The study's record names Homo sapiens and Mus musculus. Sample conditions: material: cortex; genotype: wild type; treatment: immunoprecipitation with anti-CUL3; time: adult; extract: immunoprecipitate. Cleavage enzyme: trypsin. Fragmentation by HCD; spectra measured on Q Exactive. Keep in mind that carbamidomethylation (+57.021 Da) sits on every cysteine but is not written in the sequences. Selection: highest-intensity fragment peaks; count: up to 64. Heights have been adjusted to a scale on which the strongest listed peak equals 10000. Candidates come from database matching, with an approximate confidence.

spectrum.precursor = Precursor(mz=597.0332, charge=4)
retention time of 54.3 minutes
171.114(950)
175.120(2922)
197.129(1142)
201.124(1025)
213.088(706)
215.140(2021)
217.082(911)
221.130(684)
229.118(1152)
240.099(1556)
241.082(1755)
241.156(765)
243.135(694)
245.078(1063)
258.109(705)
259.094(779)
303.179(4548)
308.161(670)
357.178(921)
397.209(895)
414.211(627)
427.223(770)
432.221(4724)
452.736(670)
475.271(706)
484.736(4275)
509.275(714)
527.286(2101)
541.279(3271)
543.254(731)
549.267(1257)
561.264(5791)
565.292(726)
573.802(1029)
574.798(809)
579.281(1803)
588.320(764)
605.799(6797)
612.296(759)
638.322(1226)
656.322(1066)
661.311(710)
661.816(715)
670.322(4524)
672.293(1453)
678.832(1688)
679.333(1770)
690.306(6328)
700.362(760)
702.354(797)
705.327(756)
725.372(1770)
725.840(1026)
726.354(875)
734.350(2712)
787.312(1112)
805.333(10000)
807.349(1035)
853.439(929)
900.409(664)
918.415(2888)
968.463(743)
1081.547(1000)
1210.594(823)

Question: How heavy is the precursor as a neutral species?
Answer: It is 2384.104 Da, since (m/z − 1.00728) × 4 gives that value.

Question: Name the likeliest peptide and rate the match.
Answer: KM(ox)QAHIQDLEEQLDEEEGAR (0.99)

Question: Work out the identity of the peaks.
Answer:
y(1): 175.120
LE-CO internal: 215.140
DE-CO internal: 217.082
b(4)-H2O^2: 229.118
EQ-H2O internal: 240.099
EE-H2O internal: 241.082
LE internal: 243.135
DE internal: 245.078
EQ internal: 258.109
EE internal: 259.094
y(3): 303.179
IQD internal: 357.178
y(4)-H2O: 414.211
b(7)^2: 427.223
y(4): 432.221
b(8)^2: 484.736
b(9)^2: 541.279
y(5)-H2O: 543.254
y(5): 561.264
b(10)^2: 605.799
b(5): 612.296
y(17)^3: 661.311
b(11)^2: 670.322
y(6)-H2O: 672.293
y(6): 690.306
b(6): 725.372
b(12)-NH3^2: 725.840
b(12)^2: 734.350
y(7): 805.333
b(7): 853.439
y(8)-H2O: 900.409
y(8): 918.415
b(8): 968.463
b(9): 1081.547
b(10): 1210.594

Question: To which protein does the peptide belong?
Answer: Myosin-10 (MYH10, P35580, Homo sapiens), residues 947 to 966; it is shared, with other genes numbering 1.

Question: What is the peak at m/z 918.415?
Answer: m/z: 918.415 | Ion: y(8) | Description: the last 8 residues (LDEEEGAR), charge 1+

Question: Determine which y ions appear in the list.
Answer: y1, y3, y4, y5, y6, y7, y8 and y17.

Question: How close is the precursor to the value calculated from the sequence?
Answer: From the calculated m/z, 597.0301, an error of +5.1 ppm follows.